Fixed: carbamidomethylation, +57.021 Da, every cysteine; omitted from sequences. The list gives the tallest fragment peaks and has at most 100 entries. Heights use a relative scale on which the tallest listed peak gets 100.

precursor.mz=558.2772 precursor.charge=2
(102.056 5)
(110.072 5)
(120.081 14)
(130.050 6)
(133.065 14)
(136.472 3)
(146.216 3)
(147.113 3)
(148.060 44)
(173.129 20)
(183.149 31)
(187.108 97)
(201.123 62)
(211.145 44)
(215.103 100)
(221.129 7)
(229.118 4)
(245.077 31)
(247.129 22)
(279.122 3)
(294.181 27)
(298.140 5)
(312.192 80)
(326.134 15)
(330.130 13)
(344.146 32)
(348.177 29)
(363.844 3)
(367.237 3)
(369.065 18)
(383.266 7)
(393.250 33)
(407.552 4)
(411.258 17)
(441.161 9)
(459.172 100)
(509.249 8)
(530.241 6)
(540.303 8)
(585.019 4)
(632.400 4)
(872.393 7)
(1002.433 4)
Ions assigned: [(148.060, "y1"), (247.129, "y2"), (348.177, "y3"), (215.103, "b2"), (344.146, "b3"), (459.172, "b4"), (130.050, "y1-H2O"), (229.118, "y2-H2O"), (540.303, "y5-H2O"), (326.134, "b3-H2O"), (441.161, "b4-H2O"), (187.108, "a2"), (173.129, "internal-TV-CO"), (183.149, "internal-PI-CO"), (201.123, "internal-TV"), (211.145, "internal-PI"), (245.077, "internal-ED"), (294.181, "internal-PIT-H2O"), (312.192, "internal-PIT"), (411.258, "internal-VPIT"), (102.056, "E immonium")]
Likeliest peptide: DVEDVPITVE
How sure: confident
Lower-ranked matches: -
Elemental formula: C48H78N10O20
Theoretical neutral mass: 1114.5394 Da
Bonds covered: 6 of 9
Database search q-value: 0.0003
From protein: Bystin (BYSL, Q13895)
Position in protein: 428-437
Species: Homo sapiens
Precursor neutral mass: 1114.540 Da
Residues the ladder does not order: D1-V2, V5-I7

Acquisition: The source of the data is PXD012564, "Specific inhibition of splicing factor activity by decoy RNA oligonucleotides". The sample derives from Homo sapiens. The sample: strain: HEK293; material: nuclear extract; extract: biotinylated RNA oligonucleotide pull-down. Digestion enzyme: trypsin. Instrument | Q Exactive. Where isotope peaks gave a fragment's charge, it was converted to its singly charged m/z.